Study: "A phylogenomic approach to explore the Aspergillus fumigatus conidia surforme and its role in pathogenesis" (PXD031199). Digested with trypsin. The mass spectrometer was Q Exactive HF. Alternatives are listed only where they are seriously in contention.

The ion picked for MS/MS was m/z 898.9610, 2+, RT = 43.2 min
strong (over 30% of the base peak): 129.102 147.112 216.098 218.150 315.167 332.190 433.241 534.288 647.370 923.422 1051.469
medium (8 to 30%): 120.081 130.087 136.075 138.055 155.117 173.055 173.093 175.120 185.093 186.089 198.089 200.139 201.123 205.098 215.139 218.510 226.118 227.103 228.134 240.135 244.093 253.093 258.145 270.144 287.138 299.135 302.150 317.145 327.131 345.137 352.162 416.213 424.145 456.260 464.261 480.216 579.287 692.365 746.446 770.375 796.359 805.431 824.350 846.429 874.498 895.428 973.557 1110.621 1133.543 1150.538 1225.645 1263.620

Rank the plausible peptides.
GDATNLDHVQVLTTNAK (99%)

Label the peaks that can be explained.
y1 at 147.11, y2 at 218.15, y3 at 332.19, y4 at 433.24, y5 at 534.29, y6 at 647.37, y7 at 746.45, y8 at 874.50, y9 at 973.56, y10 at 1110.62, y11 at 1225.65, b2 at 173.06, b3 at 244.09, b4 at 345.14, b8 at 824.35, b9 at 923.42, b10 at 1051.47, b11 at 1150.54, b12 at 1263.62, y1-H2O at 129.10, y1-NH3 at 130.09, y2-H2O at 200.14, y2-NH3 at 201.12, y3-NH3 at 315.17, y4-NH3 at 416.21, b4-H2O at 327.13, b11-NH3 at 1133.54, a3 at 216.10, a4 at 317.15, a8 at 796.36, a9 at 895.43, int(AT) at 173.09, int(LT) at 215.14, int(NL) at 228.13, int(DH) at 253.09, int(DHV) at 352.16, int(HVQV) at 464.26, int(NLDH) at 480.22

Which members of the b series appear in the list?
b2, b3, b4, b8, b9, b10, b11 and b12.

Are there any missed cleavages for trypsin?
Missed cleavages: none.